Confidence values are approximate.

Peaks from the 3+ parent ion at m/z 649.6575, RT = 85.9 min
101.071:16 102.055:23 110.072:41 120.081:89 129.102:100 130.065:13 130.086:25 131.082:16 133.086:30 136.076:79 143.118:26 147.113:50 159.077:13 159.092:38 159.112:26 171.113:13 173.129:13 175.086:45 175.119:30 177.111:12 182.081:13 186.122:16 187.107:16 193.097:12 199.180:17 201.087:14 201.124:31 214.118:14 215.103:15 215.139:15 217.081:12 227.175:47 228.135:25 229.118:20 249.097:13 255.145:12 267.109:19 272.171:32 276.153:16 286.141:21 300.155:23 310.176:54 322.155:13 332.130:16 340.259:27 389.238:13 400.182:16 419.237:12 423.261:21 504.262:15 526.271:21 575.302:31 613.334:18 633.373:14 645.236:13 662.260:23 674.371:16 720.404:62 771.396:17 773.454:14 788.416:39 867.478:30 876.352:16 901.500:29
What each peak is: 147.11 is y1+, 276.15 is y2+, 389.24 is y3+, 504.26 is y4+, 575.30 is y5+, 674.37 is y6+, 788.42 is y7+, 901.50 is y8+, 662.26 is b6+, 876.35 is b8+, 129.10 is y1-H2O+, 130.09 is y1-NH3+, 771.40 is y7-NH3+, 645.24 is b6-NH3+, 101.07 is a1+, 102.06 is imm(E)
Plausible peptides:
- QMAEMAVDAVLNVADIEK (confidence 0.99)
Calculated mass: 1945.9489 Da; Error: +0.9 ppm; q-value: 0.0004; Observed mass: 1945.951 Da; Order not fixed by the main ion series: Q1-A6, V7-D8, A9-V10

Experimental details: In terms of species, the sample is from Drosophila melanogaster. Enzymatic digestion was performed using trypsin. The instrument in this experiment was Q Exactive; ions were fragmented by HCD.